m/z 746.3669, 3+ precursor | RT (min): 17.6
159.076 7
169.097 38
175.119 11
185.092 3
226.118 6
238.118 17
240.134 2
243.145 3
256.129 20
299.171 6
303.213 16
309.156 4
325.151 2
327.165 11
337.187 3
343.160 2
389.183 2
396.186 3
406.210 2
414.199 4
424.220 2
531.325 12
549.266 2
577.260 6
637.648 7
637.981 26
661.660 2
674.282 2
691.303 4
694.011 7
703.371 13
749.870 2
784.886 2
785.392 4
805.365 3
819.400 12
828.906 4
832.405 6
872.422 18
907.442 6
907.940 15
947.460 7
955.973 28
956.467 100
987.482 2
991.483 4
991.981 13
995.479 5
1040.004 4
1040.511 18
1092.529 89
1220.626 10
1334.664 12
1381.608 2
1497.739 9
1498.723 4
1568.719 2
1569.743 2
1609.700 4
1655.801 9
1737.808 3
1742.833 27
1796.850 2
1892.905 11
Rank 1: ASPAPASSAYNKPYEGDVEKR [confident, 99%]
Chemical formula: C97H149N27O34
Precursor error: +1.3 ppm
Source protein: Transcription elongation factor (SMACR_05797, A0A8S8ZIT1)
Location: 103-123
Fragment ions:
m/z 159.076: b2
m/z 169.097: internal-PA
m/z 175.119: y1
m/z 185.092: internal-SP
m/z 238.118: b3-18
m/z 240.134: internal-APA
m/z 243.145: internal-NK
m/z 256.129: b3
m/z 299.171: a4
m/z 303.213: y2
m/z 309.156: b4-18
m/z 327.165: b4
m/z 337.187: internal-PAPA
m/z 343.160: internal-PASS
m/z 406.210: b5-18
m/z 414.199: internal-PASSA
m/z 424.220: b5
m/z 531.325: y4
m/z 577.260: internal-PASSAY
m/z 703.371: y6
m/z 784.886: y13(2+)
m/z 819.400: y14-18(2+)
m/z 832.405: y7
m/z 907.442: y16(2+)
m/z 947.460: y17-17(2+)
m/z 955.973: y17(2+)
m/z 991.483: y18(2+)
m/z 995.479: y8
m/z 1040.004: y19(2+)
m/z 1092.529: y9
m/z 1220.626: y10
m/z 1334.664: y11
m/z 1497.739: y12
m/z 1655.801: y14
m/z 1742.833: y15
m/z 1796.850: y16-17
m/z 1892.905: y17-18

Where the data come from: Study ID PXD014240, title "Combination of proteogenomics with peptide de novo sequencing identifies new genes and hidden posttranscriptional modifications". Origin (species): Sordaria macrospora. Sample details: strain: R19027 (wild type); genotype: wild type; genome: PRJNA391581; material: mycelium; time: 7 days; medium: BMM liquid medium; method: trypsin digestion, pH 8. Cleaved with trypsin.